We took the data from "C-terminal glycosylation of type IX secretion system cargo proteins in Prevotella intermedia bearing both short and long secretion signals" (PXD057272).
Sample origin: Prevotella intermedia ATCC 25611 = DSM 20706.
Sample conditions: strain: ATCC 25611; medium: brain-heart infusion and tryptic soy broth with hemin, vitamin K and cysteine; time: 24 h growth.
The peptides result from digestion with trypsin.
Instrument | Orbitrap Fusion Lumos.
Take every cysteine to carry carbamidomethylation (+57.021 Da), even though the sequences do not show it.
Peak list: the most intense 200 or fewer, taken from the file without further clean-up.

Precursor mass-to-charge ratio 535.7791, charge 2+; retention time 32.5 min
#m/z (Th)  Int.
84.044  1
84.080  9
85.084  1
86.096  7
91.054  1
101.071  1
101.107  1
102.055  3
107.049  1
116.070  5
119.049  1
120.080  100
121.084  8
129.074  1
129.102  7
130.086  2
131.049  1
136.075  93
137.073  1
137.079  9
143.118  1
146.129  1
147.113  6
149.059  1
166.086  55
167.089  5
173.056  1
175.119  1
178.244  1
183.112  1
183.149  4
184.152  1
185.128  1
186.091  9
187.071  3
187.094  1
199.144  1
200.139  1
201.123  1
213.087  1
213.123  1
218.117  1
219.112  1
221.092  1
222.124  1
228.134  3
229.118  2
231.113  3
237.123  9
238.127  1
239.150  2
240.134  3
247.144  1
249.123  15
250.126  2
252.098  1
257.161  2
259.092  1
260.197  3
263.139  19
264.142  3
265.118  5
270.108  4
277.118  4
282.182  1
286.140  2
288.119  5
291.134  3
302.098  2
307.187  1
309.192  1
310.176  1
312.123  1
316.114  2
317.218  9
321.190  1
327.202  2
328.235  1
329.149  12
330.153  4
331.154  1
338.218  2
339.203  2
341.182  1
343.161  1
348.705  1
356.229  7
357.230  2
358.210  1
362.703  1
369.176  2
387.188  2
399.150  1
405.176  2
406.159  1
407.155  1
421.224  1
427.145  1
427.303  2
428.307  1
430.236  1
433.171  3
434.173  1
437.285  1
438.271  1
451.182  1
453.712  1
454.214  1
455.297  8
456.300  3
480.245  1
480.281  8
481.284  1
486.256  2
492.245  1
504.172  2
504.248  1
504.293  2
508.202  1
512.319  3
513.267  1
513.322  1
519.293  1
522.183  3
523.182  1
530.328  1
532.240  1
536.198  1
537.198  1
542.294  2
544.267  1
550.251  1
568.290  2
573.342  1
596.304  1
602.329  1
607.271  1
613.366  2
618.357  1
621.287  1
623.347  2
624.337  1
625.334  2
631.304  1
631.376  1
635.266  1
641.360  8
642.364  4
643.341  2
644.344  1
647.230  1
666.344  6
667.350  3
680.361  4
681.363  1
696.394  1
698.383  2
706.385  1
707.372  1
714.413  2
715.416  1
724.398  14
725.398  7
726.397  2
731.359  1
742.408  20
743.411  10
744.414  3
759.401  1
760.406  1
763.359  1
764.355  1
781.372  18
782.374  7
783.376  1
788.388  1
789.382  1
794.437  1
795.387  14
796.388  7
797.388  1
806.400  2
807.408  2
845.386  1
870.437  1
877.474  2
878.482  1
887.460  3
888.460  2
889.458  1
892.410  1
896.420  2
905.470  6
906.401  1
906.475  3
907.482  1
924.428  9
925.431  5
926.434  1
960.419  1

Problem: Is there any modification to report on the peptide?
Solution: None.

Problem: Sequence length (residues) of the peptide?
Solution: 9 residues.

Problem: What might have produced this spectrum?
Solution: KQVVGETYF
Confidence: 99%

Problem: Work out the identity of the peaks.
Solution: 120.08 = immonium F; 136.08 = immonium Y; 166.09 = y1; 742.41 = b7; 724.40 = b7-H2O; 329.15 = y2; 743.41 = b7 iso1; 84.08 = immonium K-NH3; 237.12 = int TY-CO; 137.08 = immonium Y iso1; 455.30 = b4; 641.36 = b6; 121.08 = immonium F iso1; 356.23 = b3; 725.40 = b7-H2O iso1; 905.47 = b8; 167.09 = y1 iso1; 265.12 = int TY; 288.12 = int GET; 270.11 = int GET-H2O; 642.36 = b6 iso1; 330.15 = y2 iso1; 906.48 = b8 iso1; 187.07 = int GE; 240.13 = b2-NH3; 228.13 = int QV; 887.46 = b8-H2O; 512.32 = b5; 744.41 = b7 iso2; 102.06 = immonium E; 456.30 = b4 iso1; 714.41 = a7; 327.20 = int QVV; 888.46 = b8-H2O iso1; 623.35 = b6-H2O; 726.40 = b7-H2O iso2; 338.22 = b3-H2O; 239.15 = b2-H2O; 387.19 = int VGET; 257.16 = b2; 286.14 = int VGE; 613.37 = a6; 357.23 = b3 iso1; 877.47 = a8; 339.20 = b3-NH3; 427.30 = a4; 451.18 = int GETY; 878.48 = a8 iso1; 362.70 = b7-H2O^2+; 513.32 = b5 iso1; 624.34 = b6-NH3; 438.27 = b4-NH3; 101.07 = immonium Q; 907.48 = b8 iso2; 238.13 = int TY-CO iso1; 437.29 = b4-H2O; 199.14 = int VV; 715.42 = a7 iso1; 328.24 = a3; 101.11 = a1; 84.04 = immonium E-H2O; 331.15 = y2 iso2; 85.08 = immonium K-NH3 iso1; 200.14 = int QV-CO; 889.46 = b8-H2O iso2

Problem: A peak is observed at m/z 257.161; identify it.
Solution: m/z 257.161 corresponds to b2, i.e. the first 2 residues (KQ), charge 1+.

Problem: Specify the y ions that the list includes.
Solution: y1 and y2.

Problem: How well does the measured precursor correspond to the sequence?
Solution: -0.7 ppm, based on a calculated m/z of 535.7795.